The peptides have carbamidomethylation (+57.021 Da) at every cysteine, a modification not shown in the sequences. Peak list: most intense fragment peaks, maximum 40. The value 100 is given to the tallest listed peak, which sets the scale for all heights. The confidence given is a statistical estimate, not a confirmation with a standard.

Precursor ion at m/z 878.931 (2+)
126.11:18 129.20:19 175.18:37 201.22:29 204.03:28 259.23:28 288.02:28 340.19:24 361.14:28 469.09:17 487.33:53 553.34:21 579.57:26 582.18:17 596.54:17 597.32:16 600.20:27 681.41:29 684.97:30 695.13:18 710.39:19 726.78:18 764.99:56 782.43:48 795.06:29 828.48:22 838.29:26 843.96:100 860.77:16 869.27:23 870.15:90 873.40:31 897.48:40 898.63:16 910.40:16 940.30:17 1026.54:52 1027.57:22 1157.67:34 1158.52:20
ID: EVEELMEDTQHKLR
Conf.: 0.99
Modified residues: none
Monoisotopic mass: 1755.8461 Da
Explained intensity: 57%
Source protein: Dickkopf-related protein 3 (DKK3, Q9UBP4)
Organism: Homo sapiens
Measured neutral mass: 1755.847 Da
Residues whose order the peaks leave open: E1-V2, H11-K12
Assigned peaks: 870.15 = prec-H2O(2+); 764.99 = y12(2+); 487.33 = b4; 1026.54 = y8; 782.43 = y6; 897.48 = y7; 175.18 = y1; 1157.67 = y9; 681.41 = y5; 201.22 = a2; 288.02 = y2; 600.20 = b5; 579.57 = y9(2+); 340.19 = b3-H2O; 1027.57 = y8 isotope; 553.34 = y4; 1158.52 = y9 isotope; 582.18 = b5-H2O; 469.09 = b4-H2O; 898.63 = y7 isotope

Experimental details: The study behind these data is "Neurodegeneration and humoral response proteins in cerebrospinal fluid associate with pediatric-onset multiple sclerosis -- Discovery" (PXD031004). The sample under study is from Homo sapiens. Conditions of this sample: material: cerebrospinal fluid; time: first demyelinating attack. Protease: trypsin. The mass spectrometer used for acquisition was Orbitrap Fusion. Fragments were measured at unit resolution, so match them within 0.5 m/z.